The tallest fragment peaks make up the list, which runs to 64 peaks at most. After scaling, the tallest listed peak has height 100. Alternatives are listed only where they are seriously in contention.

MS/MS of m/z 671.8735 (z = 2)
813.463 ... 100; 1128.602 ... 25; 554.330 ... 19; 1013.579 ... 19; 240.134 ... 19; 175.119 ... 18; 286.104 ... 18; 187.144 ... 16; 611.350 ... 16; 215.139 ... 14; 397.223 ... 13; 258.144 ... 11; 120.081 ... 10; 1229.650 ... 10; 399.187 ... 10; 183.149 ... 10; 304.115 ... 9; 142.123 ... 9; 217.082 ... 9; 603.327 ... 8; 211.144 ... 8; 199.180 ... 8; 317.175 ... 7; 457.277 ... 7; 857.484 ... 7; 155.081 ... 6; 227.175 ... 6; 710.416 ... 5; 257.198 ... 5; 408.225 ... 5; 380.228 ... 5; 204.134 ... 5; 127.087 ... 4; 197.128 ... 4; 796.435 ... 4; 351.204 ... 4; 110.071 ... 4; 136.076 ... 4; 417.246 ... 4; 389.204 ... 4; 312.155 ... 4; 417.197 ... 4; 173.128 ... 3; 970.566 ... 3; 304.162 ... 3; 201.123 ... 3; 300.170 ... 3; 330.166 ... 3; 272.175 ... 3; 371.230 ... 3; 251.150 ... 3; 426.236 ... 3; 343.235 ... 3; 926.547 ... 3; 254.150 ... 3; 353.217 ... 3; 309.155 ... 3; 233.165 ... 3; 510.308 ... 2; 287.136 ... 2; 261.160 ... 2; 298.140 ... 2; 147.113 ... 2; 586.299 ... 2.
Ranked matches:
1. ITDSLPIWIER | 99%
Monoisotopic mass: 1341.7293 Da; Mass error: +2.4 ppm; Measured neutral mass: 1341.732 Da; Order not fixed by the main ion series: P6-I7
Fragment annotation:
* 173.13 = internal-SL-CO
* 175.12 = y1
* 183.15 = internal-LP-CO
* 187.14 = a2
* 197.13 = b2-H2O
* 201.12 = internal-SL
* 211.14 = internal-LP
* 215.14 = b2
* 217.08 = internal-TD
* 272.18 = internal-IW-CO
* 286.10 = internal-TDS-H2O
* 287.14 = y2-NH3
* 300.17 = internal-IW
* 304.12 = internal-TDS
* 304.16 = y2
* 312.16 = b3-H2O
* 330.17 = b3
* 389.20 = a4
* 397.22 = internal-PIW
* 399.19 = b4-H2O
* 417.20 = b4
* 417.25 = y3
* 510.31 = internal-LPIW
* 586.30 = y4-NH3
* 603.33 = y4
* 796.44 = y6-NH3
* 813.46 = y6
* 926.55 = y7
* 1013.58 = y8
* 1128.60 = y9
* 1229.65 = y10
Probably co-isolated: GSIILFVGPPGVGK [z=2] - y1 147.11, y2 204.13, b3 258.14, b4 371.23, y5 457.28, y6 554.33, y7 611.35, y8 710.42, y9 857.48, y10 970.57

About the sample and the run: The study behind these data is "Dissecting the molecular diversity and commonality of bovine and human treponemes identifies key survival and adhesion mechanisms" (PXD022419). Sample conditions: material: cell pellet. Digestion protease: trypsin. Instrument used: Q Exactive.